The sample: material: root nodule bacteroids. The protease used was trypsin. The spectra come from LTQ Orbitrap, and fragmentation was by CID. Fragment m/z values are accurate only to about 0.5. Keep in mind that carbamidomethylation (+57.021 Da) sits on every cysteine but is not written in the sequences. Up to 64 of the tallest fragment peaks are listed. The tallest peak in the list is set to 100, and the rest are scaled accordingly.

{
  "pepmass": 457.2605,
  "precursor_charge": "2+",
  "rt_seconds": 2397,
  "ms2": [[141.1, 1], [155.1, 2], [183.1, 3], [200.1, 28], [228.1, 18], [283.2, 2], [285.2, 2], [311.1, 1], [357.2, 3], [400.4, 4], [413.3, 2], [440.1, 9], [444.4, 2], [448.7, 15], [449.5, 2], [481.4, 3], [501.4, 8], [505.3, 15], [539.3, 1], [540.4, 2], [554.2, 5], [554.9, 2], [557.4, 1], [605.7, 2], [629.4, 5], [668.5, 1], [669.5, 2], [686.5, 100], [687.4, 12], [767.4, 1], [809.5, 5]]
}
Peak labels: y7 at 686.5 | a2 at 200.1 | b2 at 228.1 | p-H2O++ at 448.7 | y7 M+1 at 687.4 | y5 at 501.4 | y6 at 629.4 | y8++ at 400.4 | y3 at 357.2 | b4 at 413.3 | b3 at 285.2 | b6 at 557.4 | y7-H2O at 668.5 | b6-H2O at 539.3
Assignment: NIGQGSPLK [99%]
Modified residues: none
Elemental formula: C39H68N12O13
Calculated mass: 912.5029 Da
Precursor error: +3.9 ppm
Share of listed intensity explained: 77%
Backbone bonds with an ion: 5 of 8
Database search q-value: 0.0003
Neutral mass: 912.506 Da